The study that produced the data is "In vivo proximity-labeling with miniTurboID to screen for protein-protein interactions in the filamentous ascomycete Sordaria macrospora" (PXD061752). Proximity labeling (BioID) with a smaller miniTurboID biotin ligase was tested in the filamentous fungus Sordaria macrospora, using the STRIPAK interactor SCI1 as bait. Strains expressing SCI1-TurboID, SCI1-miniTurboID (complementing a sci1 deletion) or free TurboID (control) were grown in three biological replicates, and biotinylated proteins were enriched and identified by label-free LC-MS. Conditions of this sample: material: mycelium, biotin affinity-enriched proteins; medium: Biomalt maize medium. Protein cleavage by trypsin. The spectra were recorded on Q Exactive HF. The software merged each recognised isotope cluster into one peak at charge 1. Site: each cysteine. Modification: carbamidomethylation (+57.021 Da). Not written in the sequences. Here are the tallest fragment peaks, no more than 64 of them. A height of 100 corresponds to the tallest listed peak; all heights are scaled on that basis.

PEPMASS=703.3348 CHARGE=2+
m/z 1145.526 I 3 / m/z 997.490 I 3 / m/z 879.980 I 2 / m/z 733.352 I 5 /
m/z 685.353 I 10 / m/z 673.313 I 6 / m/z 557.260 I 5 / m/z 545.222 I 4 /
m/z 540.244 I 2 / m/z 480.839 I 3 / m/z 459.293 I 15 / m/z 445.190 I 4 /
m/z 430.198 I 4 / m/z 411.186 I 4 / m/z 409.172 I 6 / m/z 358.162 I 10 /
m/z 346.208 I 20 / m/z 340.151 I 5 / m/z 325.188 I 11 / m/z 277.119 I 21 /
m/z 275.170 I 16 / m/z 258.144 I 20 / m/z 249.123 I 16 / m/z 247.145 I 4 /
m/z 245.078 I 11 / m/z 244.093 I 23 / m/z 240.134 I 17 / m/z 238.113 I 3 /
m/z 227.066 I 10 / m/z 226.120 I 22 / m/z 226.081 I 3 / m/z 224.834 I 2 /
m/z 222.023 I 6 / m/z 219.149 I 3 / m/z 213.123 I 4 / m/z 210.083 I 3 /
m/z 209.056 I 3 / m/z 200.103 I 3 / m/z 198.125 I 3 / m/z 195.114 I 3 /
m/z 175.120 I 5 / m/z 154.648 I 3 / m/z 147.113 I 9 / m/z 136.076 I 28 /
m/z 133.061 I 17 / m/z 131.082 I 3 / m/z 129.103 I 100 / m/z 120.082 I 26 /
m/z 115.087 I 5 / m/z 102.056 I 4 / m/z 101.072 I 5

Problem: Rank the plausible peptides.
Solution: KEGDDKPQVFEN, 0.99

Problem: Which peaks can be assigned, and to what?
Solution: 133.061 [y1], 409.172 [y3], 733.352 [y6], 258.144 [b2], 430.198 [b4], 545.222 [b5], 673.313 [b6], 997.490 [b9], 244.093 [y2-H2O], 245.078 [y2-NH3], 240.134 [b2-H2O], 325.188 [int. PQV], 101.072 [imm. Q], 102.056 [imm. E], 120.082 [imm. F]

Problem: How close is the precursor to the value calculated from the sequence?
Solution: The expected m/z is 703.3333, making the error +2.1 ppm.

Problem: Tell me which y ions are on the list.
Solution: y1, y3 and y6.

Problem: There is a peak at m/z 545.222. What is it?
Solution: At m/z 545.222: b5, corresponding to the first 5 residues (KEGDD), charge 1+.

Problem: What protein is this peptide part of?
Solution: Uncharacterized protein (SMACR_01282, A0A8S8ZXI4), residues 585 to 596.